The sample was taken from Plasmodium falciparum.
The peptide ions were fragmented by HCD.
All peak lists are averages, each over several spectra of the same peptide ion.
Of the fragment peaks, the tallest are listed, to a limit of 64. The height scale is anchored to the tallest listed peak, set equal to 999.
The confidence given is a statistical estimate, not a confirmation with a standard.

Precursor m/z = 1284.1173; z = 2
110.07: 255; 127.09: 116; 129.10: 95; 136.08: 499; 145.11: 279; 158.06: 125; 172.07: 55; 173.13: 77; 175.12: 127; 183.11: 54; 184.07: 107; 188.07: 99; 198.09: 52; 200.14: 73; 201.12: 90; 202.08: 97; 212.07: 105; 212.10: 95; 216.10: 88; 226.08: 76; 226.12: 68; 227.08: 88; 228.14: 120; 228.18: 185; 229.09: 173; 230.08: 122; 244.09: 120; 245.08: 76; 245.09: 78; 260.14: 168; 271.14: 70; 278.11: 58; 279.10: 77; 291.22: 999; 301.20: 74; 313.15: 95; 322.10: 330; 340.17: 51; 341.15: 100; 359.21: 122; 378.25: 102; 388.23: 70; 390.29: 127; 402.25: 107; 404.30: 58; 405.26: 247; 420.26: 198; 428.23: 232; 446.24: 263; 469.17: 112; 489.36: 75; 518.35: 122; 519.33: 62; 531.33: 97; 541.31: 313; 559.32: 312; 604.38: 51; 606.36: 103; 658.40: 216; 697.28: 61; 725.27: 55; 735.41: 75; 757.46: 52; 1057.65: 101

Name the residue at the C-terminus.
K, lysine.

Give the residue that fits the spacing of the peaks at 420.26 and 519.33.
gap=99.07; residue=valine (V); residue mass=99.07

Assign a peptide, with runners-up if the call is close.
[+144.1021]-DVSLVVEEVQDNDMDESVEK[+144.1021]
Certainty: 0.99
Other contenders: n/a

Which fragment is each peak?
291.22 is y(1) | 420.26 is y(2) | 519.33 is y(3) | 606.36 is y(4) | 735.41 is y(5) | 260.14 is b(1) | 359.21 is b(2) | 446.24 is b(3) | 559.32 is b(4) | 658.40 is b(5) | 757.46 is b(6) | 402.25 is y(2)-18 | 428.23 is b(3)-18 | 541.31 is b(4)-18 | 531.33 is a(4) | 145.11 is whole tag